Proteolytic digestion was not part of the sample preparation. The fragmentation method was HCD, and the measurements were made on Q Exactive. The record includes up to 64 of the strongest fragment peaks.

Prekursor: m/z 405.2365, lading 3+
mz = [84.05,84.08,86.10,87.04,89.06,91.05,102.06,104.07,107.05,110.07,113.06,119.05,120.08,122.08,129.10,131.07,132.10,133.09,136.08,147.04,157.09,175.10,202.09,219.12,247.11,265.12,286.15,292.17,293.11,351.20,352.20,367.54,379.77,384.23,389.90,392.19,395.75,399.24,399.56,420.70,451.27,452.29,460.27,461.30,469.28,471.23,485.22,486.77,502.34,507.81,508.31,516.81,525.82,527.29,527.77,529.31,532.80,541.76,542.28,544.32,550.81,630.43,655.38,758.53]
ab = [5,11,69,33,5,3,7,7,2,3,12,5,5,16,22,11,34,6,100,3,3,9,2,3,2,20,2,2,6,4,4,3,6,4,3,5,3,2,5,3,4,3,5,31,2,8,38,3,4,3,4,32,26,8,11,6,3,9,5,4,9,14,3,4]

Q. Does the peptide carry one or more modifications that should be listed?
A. No reportable modification.

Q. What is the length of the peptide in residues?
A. 9 residues.

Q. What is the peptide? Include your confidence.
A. {"YEYKKRLTL": "almost certain"}

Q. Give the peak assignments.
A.
- 84.05: immonium E-H2O
- 84.08: immonium K-NH3
- 86.10: immonium L/I
- 102.06: immonium E
- 132.10: y1
- 136.08: immonium Y
- 265.12: a2
- 292.17: internal-YK
- 293.11: b2
- 379.77: y6(2+)
- 399.24: parent-H2O(3+)
- 399.56: parent-NH3(3+)
- 452.29: y7-H2O(2+)
- 461.30: y7(2+)
- 502.34: y4
- 516.81: y8-H2O(2+)
- 525.82: y8(2+)
- 532.80: b8-H2O(2+)
- 630.43: y5
- 758.53: y6

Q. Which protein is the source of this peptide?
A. U3 small nucleolar ribonucleoprotein protein MPP10 (MPHOSPH10, O00566), residues 452 to 460.

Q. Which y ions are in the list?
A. y1, y4, y5, y6, y7 and y8.